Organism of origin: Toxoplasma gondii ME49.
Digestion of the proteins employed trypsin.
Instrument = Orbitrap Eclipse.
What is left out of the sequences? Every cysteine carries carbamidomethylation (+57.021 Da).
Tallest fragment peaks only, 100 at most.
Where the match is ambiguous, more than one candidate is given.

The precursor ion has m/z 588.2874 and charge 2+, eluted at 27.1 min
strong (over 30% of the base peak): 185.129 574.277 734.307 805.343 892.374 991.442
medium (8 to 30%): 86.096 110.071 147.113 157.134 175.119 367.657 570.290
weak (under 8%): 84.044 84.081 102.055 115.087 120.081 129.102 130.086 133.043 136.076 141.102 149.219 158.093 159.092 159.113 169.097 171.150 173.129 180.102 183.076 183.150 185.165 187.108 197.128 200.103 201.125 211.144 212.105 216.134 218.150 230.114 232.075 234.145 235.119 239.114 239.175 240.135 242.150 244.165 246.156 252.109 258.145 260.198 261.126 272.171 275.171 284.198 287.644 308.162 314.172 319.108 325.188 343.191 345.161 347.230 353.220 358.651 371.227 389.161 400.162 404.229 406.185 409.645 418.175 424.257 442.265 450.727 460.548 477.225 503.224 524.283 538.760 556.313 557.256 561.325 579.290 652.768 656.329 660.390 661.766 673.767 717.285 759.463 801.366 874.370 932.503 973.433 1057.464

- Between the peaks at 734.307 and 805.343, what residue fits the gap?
  Difference 71.036, in line with alanine (A) (residue mass 71.037).

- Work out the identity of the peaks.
  86.096	L/I immonium
133.043	C(cam) immonium
141.102	PA-CO internal
157.134	a2
158.093	y1-NH3
159.113	VS-CO internal
169.097	PA internal
175.119	y1
185.129	b2
187.108	VS internal
232.075	AC internal
240.135	VSA-H2O internal
246.156	y2
258.145	VSA internal
284.198	b3
287.644	y5++
319.108	SAC internal
353.220	b4-H2O
367.657	y6++
371.227	b4
389.161	y3-NH3
400.162	ACPA internal
406.185	y3
418.175	VSAC internal
424.257	b5-H2O
442.265	b5
477.225	y4
557.256	y5-NH3
574.277	y5
579.290	p-H2O++
717.285	y6-NH3
734.307	y6
805.343	y7
874.370	y8-H2O
892.374	y8
973.433	y9-H2O
991.442	y9

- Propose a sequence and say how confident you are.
  ALVSACPACAR (high)

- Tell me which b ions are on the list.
  b2, b3, b4 and b5.

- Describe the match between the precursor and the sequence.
  m/z (calc) = 588.2866; error = +1.3 ppm.